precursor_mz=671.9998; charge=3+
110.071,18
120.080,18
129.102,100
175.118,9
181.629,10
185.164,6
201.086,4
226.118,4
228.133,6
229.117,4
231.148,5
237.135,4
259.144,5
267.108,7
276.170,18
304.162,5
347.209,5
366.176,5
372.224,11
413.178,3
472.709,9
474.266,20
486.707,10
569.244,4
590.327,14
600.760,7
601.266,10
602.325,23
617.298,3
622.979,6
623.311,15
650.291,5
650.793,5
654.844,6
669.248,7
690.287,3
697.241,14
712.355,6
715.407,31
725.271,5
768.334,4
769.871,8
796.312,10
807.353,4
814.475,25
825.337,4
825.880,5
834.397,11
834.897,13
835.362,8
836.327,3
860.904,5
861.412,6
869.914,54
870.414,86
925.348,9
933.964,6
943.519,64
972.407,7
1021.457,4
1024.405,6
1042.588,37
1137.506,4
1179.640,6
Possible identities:
* FKAEDDEHVEVIQGIER [0.99]
Monoisotopic mass: 2012.9803 Da | Matched intensity: 69% | Cleavages seen: 15 of 16 | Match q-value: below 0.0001 | Measured neutral mass: 2012.978 Da | Order not fixed by the main ion series: G14-I15
Matched peaks: y15^2+ 13C = 870.414, y8 = 943.519, y15^2+ = 869.914, y9 = 1042.588, y6 = 715.407, y7 = 814.475, y5 = 602.325, y4 = 474.266, F immonium = 120.080, H immonium = 110.071, b2 = 276.170, y10^2+ = 590.327, y14^2+ 13C = 834.897, y14^2+ = 834.397, b10^2+ 13C = 601.266, b8^2+ = 486.707, y1 = 175.118, y13^2+ = 769.871, b8 = 972.407, b10^2+ = 600.760, internal EH = 267.108, y15-17^2+ = 861.412, y16^3+ = 622.979, y10 = 1179.640, y12^2+ = 712.355, y11^2+ = 654.844, y16^2+ = 933.964, b11^2+ 13C = 650.793, internal EHV = 366.176, y14-17^2+ = 825.880, b2-17 = 259.144, b11^2+ = 650.291, b3 = 347.209, y2 = 304.162, y15-18^2+ = 860.904, internal VE = 229.117, internal HV = 237.135, internal AE = 201.086

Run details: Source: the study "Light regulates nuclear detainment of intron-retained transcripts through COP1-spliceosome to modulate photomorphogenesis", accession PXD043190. organism=Arabidopsis thaliana. Recorded for this sample: genotype: DCS2 overexpression (YFP tag); treatment: immunoprecipitation bait DCS2 (YFP tag). Peptides were generated by digestion with trypsin. Fragmentation: HCD; instrument: Orbitrap Fusion.